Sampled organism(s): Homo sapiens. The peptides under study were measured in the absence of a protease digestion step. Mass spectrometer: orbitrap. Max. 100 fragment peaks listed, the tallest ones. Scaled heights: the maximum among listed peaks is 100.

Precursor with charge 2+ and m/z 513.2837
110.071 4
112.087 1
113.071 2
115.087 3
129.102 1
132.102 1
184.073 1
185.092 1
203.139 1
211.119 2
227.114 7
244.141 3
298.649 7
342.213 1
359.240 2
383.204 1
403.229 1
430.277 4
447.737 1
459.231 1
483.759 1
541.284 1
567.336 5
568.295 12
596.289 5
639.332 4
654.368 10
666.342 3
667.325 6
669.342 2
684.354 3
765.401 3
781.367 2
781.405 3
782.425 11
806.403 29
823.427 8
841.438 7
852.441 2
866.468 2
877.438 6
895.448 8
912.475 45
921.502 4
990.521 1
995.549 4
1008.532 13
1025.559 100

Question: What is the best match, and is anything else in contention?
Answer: SRQSHARAL (prob. 99%)

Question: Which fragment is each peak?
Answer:
132.102: y1+
203.139: y2+
359.240: y3+
430.277: y4+
567.336: y5+
654.368: y6+
782.425: y7+
244.141: b2+
459.231: b4+
596.289: b5+
298.649: b5++
667.325: b6+
823.427: b7+
447.737: b8++
342.213: y3-NH3+
765.401: y7-NH3+
383.204: y7-NH3++
921.502: y8-NH3+
227.114: b2-NH3+
806.403: b7-NH3+
877.438: b8-NH3+
568.295: a5+
639.332: a6+
1025.559: p+
110.071: H immonium
112.087: R-NH3 immonium